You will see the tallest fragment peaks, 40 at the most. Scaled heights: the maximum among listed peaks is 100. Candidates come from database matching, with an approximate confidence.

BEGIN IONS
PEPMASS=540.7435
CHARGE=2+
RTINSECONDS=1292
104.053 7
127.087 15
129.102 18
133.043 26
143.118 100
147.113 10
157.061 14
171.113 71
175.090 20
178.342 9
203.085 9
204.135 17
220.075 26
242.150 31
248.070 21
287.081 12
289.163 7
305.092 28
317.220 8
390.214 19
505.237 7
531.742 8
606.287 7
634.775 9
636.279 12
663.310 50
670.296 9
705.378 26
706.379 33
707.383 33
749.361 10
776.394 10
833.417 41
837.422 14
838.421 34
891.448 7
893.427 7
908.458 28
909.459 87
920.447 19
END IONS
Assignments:
147.11  y1 +K
204.14  y2 +G
390.21  y3 +W
606.29  y5 +SE
663.31  y6 +G
776.39  y7 +L
833.42  y8 +G
920.45  y9 +S
248.07  b2 +C[Carbamidomethyl]S
305.09  b3 +G
129.10  y1-18
287.08  b3-18
133.04  a1
220.08  a2
531.74  parent-18^2+
Hits: {"C[Carbamidomethyl]SGLGSEWGK": "99%"}
PTMs: carbamidomethylation on C1; Formula: C45H69N13O16S; Calculated mass: 1079.4706 Da; Matched intensity: 34%; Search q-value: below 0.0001; Observed mass: 1079.472 Da

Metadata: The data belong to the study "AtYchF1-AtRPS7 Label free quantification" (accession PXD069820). Taxonomy: Arabidopsis thaliana. The sample: material: whole seedlings; time: 11 days old. The protease here was trypsin. Acquisition: HCD on Orbitrap Fusion Lumos.